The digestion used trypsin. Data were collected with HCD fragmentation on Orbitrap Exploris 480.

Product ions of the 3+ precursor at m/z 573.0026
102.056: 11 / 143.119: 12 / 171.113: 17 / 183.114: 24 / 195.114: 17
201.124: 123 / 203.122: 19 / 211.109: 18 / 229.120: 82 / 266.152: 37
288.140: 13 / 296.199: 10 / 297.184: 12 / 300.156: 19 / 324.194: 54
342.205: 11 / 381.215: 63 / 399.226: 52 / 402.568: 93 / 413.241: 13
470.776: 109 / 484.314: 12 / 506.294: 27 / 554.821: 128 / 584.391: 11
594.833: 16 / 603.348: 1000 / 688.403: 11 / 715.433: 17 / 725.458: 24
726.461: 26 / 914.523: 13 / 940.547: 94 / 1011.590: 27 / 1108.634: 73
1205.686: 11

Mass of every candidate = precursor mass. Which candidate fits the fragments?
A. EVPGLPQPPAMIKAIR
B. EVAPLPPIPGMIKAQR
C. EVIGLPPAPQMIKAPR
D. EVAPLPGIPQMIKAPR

It is C, EVIGLPPAPQMIKAPR.

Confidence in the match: 0.99
Peak annotations:
ion	m/z
a1	102.056
internal IG-CO	143.119
internal IG	171.113
internal PP	195.114
a2	201.124
b2-H2O	211.109
b2	229.120
internal PPA	266.152
b3-H2O	324.194
b3	342.205
b4-H2O	381.215
b4	399.226
y8++	470.776
y9++	506.294
y10++	554.821
y5	584.391
y11-NH3++	594.833
y11++	603.348
y13++	688.403
y6	715.433
y8	940.547
y9	1011.590
y10	1108.634
y11	1205.686